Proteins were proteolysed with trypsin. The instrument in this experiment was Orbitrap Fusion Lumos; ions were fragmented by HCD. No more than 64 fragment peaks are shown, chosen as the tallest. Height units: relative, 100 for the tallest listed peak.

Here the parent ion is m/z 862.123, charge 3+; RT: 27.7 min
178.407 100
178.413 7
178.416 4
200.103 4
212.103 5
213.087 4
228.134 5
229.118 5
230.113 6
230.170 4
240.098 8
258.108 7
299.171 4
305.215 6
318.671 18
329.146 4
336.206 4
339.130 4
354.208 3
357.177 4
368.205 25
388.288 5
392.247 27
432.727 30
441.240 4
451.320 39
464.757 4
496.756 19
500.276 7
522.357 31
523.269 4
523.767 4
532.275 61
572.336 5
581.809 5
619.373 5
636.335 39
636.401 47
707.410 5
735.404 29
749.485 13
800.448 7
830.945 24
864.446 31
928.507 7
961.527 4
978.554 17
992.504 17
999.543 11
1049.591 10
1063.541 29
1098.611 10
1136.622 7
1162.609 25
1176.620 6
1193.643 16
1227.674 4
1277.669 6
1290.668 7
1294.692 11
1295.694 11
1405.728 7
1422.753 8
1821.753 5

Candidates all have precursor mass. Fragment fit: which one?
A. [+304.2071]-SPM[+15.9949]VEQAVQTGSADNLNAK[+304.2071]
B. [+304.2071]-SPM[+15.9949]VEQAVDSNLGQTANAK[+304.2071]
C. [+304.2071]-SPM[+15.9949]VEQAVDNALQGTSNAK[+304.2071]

Choice A, [+304.2071]-SPM[+15.9949]VEQAVQTGSADNLNAK[+304.2071].

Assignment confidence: almost certain
Marked peaks: y(1) 451.320, y(2) 522.357, y(3) 636.401, y(4) 749.485, y(6) 978.554, y(7) 1049.591, y(8) 1136.622, y(9) 1193.643, y(10) 1294.692, y(11) 1422.753, b(1) 392.247, b(3) 636.335, b(4) 735.404, b(5) 864.446, b(6) 992.504, b(7) 1063.541, b(8) 1162.609, b(9) 1290.668, y(3)-NH3 619.373, y(6)-NH3 961.527, y(9)-NH3 1176.620, y(10)-NH3 1277.669, y(11)-NH3 1405.728, b(3)-CH4SO 572.336, b(5)-CH4SO 800.448, b(6)-CH4SO 928.507, b(7)-CH4SO 999.543, b(8)-CH4SO 1098.611, a(4) 707.410, internal-QA 200.103, internal-QT-H2O 212.103, internal-VQ 228.134, internal-VE 229.118, internal-QT 230.113, internal-EQ-H2O 240.098, internal-EQ 258.108, internal-QAV 299.171, internal-EQA 329.146, internal-VEQ 357.177, whole tag 305.215, y(10) isotope 1295.694